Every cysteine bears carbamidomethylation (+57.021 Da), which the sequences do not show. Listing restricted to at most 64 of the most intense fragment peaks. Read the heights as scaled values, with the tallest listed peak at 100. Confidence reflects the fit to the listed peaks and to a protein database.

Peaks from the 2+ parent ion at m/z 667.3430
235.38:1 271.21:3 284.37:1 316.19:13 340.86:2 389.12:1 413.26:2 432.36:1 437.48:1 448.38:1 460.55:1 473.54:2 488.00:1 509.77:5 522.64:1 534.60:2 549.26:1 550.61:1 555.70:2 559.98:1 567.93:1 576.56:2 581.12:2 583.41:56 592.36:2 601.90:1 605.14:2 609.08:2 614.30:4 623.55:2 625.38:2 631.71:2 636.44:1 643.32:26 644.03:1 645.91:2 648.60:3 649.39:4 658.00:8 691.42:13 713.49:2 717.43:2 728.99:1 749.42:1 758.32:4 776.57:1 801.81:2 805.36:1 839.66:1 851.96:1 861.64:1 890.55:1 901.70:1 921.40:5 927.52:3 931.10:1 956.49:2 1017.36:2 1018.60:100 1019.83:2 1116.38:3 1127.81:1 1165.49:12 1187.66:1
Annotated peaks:
* 643.32 = y6
* 758.32 = y7
* 921.40 = y8
* 1018.60 = y9
* 509.77 = y9(2+)
* 1165.49 = y10
* 583.41 = y10(2+)
* 316.19 = b3
* 691.42 = b6
* 1116.38 = b10
Peptide matches:
1. PAFPYDPNTIAK | confident
Modified residues: none | Formula: C63H92N14O18 | Theoretical neutral mass: 1332.6714 Da | Precursor error: +0.0 ppm | Intensity explained: 71% | Cleavages seen: 6 of 11 | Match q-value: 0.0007 | Precursor neutral mass: 1332.671 Da | Stretches of unproven order: P1-A2, P7-I10, A11-K12

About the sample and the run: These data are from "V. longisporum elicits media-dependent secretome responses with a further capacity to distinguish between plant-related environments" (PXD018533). Taxonomy: Verticillium longisporum. The sample: strain: Vl43; material: culture supernatant (exoproteome); medium: simulated xylem medium; time: 4 days in test medium after 4 days pre-culture. Cleaved with trypsin. Tandem mass spectra were obtained on LTQ Orbitrap Velos by means of CID fragmentation. Fragments were measured at unit resolution, so match them within 0.5 m/z.